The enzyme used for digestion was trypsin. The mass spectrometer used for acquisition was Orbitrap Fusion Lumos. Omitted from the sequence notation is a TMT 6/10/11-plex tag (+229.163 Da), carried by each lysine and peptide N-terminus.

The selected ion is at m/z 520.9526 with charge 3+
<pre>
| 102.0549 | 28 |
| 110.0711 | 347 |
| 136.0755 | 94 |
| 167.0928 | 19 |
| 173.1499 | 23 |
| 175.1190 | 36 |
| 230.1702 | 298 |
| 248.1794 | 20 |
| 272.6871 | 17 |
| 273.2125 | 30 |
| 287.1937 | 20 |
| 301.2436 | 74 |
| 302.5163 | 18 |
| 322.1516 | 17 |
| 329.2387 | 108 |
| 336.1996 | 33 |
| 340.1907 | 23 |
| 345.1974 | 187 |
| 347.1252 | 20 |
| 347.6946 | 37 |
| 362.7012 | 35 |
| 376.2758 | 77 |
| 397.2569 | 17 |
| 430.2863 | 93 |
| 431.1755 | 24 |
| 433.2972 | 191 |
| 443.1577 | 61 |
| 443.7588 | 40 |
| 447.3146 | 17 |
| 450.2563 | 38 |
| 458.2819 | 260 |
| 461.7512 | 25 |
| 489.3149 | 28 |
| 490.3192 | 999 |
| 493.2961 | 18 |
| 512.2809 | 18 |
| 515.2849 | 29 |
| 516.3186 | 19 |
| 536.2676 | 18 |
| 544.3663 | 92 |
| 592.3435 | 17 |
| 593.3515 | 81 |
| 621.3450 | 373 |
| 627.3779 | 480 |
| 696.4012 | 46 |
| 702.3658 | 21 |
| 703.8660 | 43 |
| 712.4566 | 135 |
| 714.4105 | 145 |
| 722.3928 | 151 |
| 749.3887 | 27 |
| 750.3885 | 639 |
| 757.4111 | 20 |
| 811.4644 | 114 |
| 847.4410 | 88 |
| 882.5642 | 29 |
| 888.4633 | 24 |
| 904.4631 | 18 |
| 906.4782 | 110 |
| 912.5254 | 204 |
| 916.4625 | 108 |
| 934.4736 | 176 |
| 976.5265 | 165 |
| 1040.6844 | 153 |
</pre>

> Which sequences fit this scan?
DLYEPSHGGK (confidence 0.99)

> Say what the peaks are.
m/z 376.2758: y1
m/z 433.2972: y2
m/z 490.3192: y3
m/z 627.3779: y4
m/z 714.4105: y5
m/z 811.4644: y6
m/z 345.1974: b1
m/z 458.2819: b2
m/z 621.3450: b3
m/z 750.3885: b4
m/z 847.4410: b5
m/z 934.4736: b6
m/z 536.2676: b7²⁺
m/z 696.4012: y5-H2O
m/z 461.7512: y7-H2O²⁺
m/z 916.4625: b6-H2O
m/z 430.2863: a2
m/z 593.3515: a3
m/z 722.3928: a4
m/z 906.4782: a6
m/z 322.1516: int. PSH
m/z 102.0549: imm E
m/z 110.0711: imm H
m/z 136.0755: imm Y
m/z 230.1702: cleaved tag

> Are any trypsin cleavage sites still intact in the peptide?
Missed cleavages: none.

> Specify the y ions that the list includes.
y1, y2, y3, y4, y5 and y6.

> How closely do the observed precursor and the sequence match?
Expected m/z 520.9523; deviation +0.7 ppm.

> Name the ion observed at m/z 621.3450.
m/z 621.3450: b3, the first 3 residues (DLY), charge 1+.